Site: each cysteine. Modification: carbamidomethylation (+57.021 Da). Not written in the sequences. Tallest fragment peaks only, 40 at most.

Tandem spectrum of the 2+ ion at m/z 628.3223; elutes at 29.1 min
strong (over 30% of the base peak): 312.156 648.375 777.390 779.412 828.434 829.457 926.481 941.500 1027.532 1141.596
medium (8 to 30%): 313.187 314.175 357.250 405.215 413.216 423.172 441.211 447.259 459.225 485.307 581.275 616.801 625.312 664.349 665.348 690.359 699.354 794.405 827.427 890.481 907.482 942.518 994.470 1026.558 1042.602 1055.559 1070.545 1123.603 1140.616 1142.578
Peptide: EVTFMYQLPK - very high
Chemical formula: C59H90N12O16S
Calculated mass: 1254.6318 Da
Explained intensity: 40%
Backbone bonds with an ion: 6 of 9
Organism: Myxococcus xanthus
Observed mass: 1254.630 Da
Order not fixed by the main ion series: E1-V2, L8-K10
Fragment ions:
  312.156 b3-H2O
  357.250 y3
  405.215 int(YQL)
  423.172 int(MYQ)
  459.225 b4-H2O
  485.307 y4
  648.375 y5
  779.412 y6
  926.481 y7
  994.470 b8-H2O
  1027.532 y8

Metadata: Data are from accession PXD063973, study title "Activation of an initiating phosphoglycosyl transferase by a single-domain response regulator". In terms of species, the sample is from Myxococcus xanthus DK 1622. Experimental condition: strain: DK1622 background; material: cells. Digest: trypsin. Data were collected with HCD fragmentation on Orbitrap Exploris 480.